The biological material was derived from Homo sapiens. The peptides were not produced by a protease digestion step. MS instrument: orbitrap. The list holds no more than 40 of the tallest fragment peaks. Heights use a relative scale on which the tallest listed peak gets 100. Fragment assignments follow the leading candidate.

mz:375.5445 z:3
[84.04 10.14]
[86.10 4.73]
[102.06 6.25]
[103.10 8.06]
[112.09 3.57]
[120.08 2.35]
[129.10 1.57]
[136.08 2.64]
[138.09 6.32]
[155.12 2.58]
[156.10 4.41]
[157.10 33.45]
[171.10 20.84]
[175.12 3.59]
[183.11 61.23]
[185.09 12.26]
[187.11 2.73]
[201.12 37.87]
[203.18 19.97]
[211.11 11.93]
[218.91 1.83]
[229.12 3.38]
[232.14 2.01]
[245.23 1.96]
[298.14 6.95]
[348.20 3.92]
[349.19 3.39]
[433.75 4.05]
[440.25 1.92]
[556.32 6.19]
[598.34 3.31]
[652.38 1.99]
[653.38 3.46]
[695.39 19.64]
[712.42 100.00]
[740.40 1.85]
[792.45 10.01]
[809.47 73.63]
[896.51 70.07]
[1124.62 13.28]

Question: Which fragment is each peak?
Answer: immonium E-H2O = 84.04 | immonium L/I = 86.10 | a1+ = 102.06 | immonium R-NH3 = 112.09 | SP-CO internal = 157.10 | y1+ = 175.12 | SP internal = 185.09 | VS internal = 187.11 | a2+ = 201.12 | b2-H2O+ = 211.11 | b2+ = 229.12 | y2+ = 232.14 | b3-H2O+ = 298.14 | y6-NH3++ = 348.20 | y8-NH3++ = 440.25 | y5-NH3+ = 598.34 | y6-NH3+ = 695.39 | y6+ = 712.42 | y7-NH3+ = 792.45 | y7+ = 809.47 | y8+ = 896.51 | precursor+ = 1124.62

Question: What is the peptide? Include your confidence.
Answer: EVSPPNLRGR
P(correct): 99%
Lower-ranked matches: none

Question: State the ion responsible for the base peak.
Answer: Ion: y6+. m/z: 712.42. Corresponds to the last 6 residues (PNLRGR), charge 1+.

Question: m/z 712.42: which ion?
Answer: For m/z 712.42, the assignment is y6+: the last 6 residues (PNLRGR), charge 1+.